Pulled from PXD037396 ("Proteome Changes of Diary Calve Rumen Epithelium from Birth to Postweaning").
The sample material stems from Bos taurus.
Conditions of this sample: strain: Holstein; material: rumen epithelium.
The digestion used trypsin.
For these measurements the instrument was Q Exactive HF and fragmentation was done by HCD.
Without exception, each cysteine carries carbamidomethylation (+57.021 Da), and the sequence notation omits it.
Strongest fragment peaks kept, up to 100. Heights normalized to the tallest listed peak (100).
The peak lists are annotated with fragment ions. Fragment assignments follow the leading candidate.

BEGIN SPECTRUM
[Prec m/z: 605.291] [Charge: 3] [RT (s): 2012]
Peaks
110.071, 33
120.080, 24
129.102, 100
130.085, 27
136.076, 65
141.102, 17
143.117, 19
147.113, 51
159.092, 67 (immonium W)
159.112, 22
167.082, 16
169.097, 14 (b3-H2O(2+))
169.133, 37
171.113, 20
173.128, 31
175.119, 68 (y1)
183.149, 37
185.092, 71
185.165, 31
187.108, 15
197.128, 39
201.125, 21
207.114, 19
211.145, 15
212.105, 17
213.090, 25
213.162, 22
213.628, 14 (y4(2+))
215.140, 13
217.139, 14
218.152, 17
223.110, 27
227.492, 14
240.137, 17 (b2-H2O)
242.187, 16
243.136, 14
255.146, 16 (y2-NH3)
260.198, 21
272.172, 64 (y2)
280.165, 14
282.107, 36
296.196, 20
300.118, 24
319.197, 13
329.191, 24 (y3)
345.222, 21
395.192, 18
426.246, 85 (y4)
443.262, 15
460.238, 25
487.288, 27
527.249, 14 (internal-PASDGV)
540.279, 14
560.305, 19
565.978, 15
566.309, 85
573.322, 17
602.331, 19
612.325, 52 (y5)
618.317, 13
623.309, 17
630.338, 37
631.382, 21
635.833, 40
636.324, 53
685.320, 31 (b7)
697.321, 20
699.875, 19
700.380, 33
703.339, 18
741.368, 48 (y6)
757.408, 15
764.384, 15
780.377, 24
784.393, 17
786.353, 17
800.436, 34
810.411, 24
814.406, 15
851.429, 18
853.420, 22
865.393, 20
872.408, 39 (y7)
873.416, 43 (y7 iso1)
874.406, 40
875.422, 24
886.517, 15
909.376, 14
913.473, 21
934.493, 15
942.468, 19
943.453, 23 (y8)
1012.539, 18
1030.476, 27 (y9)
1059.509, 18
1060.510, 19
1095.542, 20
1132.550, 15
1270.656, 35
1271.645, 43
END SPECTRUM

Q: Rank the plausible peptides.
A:
1. KEPASDGVSAMEWPGPR [99%]